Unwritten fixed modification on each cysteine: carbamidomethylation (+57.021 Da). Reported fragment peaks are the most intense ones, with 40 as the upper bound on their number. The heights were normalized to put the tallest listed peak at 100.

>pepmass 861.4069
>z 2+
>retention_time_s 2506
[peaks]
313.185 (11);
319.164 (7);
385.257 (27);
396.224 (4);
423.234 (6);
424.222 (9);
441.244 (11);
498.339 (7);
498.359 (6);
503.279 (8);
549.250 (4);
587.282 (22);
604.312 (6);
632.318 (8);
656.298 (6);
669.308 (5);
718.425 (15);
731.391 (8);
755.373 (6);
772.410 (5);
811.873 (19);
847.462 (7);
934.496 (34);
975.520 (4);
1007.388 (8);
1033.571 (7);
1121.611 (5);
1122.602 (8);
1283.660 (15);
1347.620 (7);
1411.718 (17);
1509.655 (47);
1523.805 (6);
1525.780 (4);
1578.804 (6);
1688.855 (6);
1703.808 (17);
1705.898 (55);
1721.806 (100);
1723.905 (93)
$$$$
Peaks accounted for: {"319.164": "y3 +GDK", "503.279": "y5 +AL", "632.318": "y6 +E", "731.391": "y7 +V", "975.520": "y9 +LM", "669.308": "y12^2+ +CSD", "1509.655": "y14 +N[+0.9840]G", "811.873": "y15^2+ +I", "1721.806": "p"}
Candidate: VIN[+0.9840]GCSDLMVEALGDK (98%)
Elemental formula: C71H120N18O27S2; Cleavages seen: 8 of 15; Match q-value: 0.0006; From protein: Endoribonuclease L-PSP (CCNA_02241, A0A0H3CA66); Species: Caulobacter vibrioides; Residues the ladder does not order: N3-G4, C5-D7, L8-M9, A12-L13, G14-K16

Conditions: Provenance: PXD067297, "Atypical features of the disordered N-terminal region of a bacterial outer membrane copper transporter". Sampled organism(s): Caulobacter vibrioides NA1000. Recorded for this sample: strain: NA1000; medium: PYE. Cleavage enzyme: trypsin. Instrument = timsTOF Pro.